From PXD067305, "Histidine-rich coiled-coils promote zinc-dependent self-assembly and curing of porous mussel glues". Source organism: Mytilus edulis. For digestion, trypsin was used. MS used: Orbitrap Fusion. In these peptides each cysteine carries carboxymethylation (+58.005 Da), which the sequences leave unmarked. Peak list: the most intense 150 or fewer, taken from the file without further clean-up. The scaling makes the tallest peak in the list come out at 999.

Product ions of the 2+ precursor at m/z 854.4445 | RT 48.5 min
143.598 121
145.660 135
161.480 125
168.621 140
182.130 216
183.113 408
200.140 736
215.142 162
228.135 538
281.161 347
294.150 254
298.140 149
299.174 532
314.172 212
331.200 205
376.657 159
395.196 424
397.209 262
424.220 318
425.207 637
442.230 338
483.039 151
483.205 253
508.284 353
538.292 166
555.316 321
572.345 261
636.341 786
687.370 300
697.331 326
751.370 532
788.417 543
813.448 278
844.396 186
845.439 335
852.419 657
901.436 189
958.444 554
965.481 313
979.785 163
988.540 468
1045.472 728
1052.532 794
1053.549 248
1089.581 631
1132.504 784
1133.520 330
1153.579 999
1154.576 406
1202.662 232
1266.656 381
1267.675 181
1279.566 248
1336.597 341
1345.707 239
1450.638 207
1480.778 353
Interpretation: QVAE[+14.0157]LTSITDQLTM[+15.9949]K (confidence 0.90)
Molecular formula: C72H126N18O27S | Intensity explained: 64% | Bond coverage: 11 of 14 | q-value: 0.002 | Species: Mytilus edulis | Order not shown by the fragments: Q1-V2, S7-I8, M14-K15
Peak labels: y10 at 1153.579 | y9 at 1052.532 | y5 at 636.341 | a2 at 200.140 | y7 at 852.419 | b4-NH3 at 425.207 | y10-CH4SO at 1089.581 | y7-CH4SO at 788.417 | b2 at 228.135 | b3 at 299.174 | y6 at 751.370 | y9-CH4SO at 988.540 | y3 at 395.196 | y10 isotope at 1154.576 | y11 at 1266.656 | y4 at 508.284 | y13 at 1480.778 | b3-H2O at 281.161 | b4 at 442.230 | parent-H2O 2+ at 845.439 | b5 at 555.316 | b4-H2O at 424.220 | y6-CH4SO at 687.370 | y5-CH4SO at 572.345 | y2 at 294.150 | y11-CH4SO at 1202.662 | internal-VAE[+14.0157] at 314.172 | y3-CH4SO at 331.200 | b5-NH3 at 538.292 | internal-LT at 215.142